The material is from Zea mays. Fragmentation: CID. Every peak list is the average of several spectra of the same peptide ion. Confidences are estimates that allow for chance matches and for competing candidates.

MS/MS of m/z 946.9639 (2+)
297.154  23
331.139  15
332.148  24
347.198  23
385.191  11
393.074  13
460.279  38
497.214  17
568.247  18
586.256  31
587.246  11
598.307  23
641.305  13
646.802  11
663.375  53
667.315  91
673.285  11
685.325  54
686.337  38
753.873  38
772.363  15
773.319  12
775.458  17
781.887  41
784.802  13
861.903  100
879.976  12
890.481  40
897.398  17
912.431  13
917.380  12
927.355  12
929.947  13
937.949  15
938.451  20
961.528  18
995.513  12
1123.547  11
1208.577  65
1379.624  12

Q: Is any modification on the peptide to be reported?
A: Yes. Modification list: carbamidomethylation on C3 and carbamidomethylation on C9.

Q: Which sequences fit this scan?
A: AVC[Carbamidomethyl]GPTVSC[Carbamidomethyl]ADITTLATR
Chance of being right: 99%

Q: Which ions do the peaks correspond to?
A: b3 (331.14), y3 (347.20), y4 (460.28), b6-18 (568.25), b6 (586.26), b7-18 (667.32), b7 (685.33), b7 M+1 (686.34), b8 (772.36), y7 (775.46), y15^2 (781.89), y16^2 (861.90), y8 (890.48), p-18^2 (937.95), p-17^2 (938.45), y9 (961.53), y11 (1208.58)

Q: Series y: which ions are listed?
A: y3, y4, y7, y8, y9, y11, y15 and y16.